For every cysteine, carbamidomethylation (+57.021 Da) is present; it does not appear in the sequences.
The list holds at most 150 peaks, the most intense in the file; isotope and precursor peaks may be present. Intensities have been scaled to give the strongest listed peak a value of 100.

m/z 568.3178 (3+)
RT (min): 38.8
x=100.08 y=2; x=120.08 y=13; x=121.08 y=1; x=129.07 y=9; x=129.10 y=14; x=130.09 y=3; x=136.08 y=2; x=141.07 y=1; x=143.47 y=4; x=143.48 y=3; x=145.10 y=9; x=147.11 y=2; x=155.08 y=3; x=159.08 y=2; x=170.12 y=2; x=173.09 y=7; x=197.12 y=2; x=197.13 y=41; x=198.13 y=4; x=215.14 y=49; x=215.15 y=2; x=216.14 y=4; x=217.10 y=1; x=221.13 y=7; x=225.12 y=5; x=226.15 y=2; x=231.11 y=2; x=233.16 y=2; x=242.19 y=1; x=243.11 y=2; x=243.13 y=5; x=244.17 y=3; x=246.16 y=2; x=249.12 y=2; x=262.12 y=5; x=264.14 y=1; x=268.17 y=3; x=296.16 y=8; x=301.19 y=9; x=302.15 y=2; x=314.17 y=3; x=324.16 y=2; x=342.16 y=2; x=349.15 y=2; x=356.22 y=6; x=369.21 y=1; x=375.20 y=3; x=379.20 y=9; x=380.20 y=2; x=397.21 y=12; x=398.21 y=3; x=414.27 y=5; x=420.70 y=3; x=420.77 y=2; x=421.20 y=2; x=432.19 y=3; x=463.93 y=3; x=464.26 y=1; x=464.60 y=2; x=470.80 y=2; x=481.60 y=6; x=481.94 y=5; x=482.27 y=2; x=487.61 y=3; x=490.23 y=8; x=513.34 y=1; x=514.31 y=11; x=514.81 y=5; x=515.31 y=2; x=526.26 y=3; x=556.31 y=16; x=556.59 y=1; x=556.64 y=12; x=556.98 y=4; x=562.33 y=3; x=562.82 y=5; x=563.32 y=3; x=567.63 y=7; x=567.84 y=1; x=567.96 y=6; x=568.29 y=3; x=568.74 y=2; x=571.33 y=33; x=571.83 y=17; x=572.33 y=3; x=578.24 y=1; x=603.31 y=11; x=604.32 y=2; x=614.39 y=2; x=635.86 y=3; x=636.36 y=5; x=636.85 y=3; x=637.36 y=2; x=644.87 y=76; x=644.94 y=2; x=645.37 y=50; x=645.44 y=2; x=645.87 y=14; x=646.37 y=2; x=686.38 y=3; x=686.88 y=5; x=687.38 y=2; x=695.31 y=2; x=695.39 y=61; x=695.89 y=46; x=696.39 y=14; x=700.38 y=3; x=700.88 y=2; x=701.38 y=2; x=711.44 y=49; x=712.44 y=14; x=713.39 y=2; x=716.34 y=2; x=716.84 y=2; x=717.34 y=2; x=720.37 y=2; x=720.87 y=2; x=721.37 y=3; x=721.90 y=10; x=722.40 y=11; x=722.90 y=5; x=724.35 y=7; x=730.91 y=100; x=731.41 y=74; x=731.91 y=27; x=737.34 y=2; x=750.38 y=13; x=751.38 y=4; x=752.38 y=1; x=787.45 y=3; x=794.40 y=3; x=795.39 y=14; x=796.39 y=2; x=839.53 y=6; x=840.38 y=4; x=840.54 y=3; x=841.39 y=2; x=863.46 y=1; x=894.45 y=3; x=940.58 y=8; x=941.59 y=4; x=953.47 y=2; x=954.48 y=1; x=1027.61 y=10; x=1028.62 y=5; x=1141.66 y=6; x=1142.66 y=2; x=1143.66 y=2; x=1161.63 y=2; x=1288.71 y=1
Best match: EIATFNSTKPTVLGPK (99%)
Chemical formula: C77H127N19O24
Share of listed intensity explained: 75%
Bond coverage: 15 of 15
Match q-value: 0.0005
Residues the ladder does not order: none
Fragment ions: {"120.08": "immonium F", "121.08": "immonium F M+1", "129.10": "y1-H2O", "130.09": "y1-NH3", "145.10": "internal-AT-CO", "147.11": "y1", "155.08": "internal-GP", "173.09": "internal-AT", "215.14": "a2", "216.14": "a2 M+1", "221.13": "internal-TF-CO", "225.12": "b2-H2O", "226.15": "y2-H2O", "231.11": "internal-TF-H2O", "243.13": "b2", "244.17": "y2", "249.12": "internal-TF", "262.12": "internal-FN", "268.17": "internal-LGP", "296.16": "b3-H2O", "301.19": "y3", "314.17": "b3", "349.15": "internal-FNS", "356.22": "y7++", "397.21": "b4-H2O", "398.21": "b4-H2O M+1", "414.27": "y4", "463.93": "y13+++", "464.26": "y13+++ M+1", "464.60": "y13+++ M+2", "470.80": "y9++", "487.61": "y14+++", "513.34": "y5", "514.31": "y10++", "514.81": "y10++ M+1", "562.33": "y11-H2O++", "562.82": "y11-NH3++", "563.32": "y11-NH3++ M+1", "571.33": "y11++", "571.83": "y11++ M+1", "572.33": "y11++ M+2", "614.39": "y6", "635.86": "y12-H2O++", "636.36": "y12-NH3++", "636.85": "y12-NH3++ M+1", "637.36": "y12-NH3++ M+2", "644.87": "y12++", "645.37": "y12++ M+1", "645.87": "y12++ M+2", "646.37": "y12++ M+3", "686.38": "y13-H2O++", "686.88": "y13-NH3++", "687.38": "y13-NH3++ M+1", "695.39": "y13++", "695.89": "y13++ M+1", "696.39": "y13++ M+2", "711.44": "y7", "712.44": "y7 M+1", "721.90": "y14-H2O++", "722.40": "y14-H2O++ M+1", "722.90": "y14-H2O++ M+2", "730.91": "y14++", "731.41": "y14++ M+1", "731.91": "y14++ M+2", "787.45": "y15++", "839.53": "y8", "840.54": "y8 M+1", "940.58": "y9", "941.59": "y9 M+1", "1027.61": "y10", "1028.62": "y10 M+1", "1141.66": "y11", "1142.66": "y11 M+1", "1143.66": "y11 M+2"}

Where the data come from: Digest: trypsin. MS instrument: Orbitrap Ascend.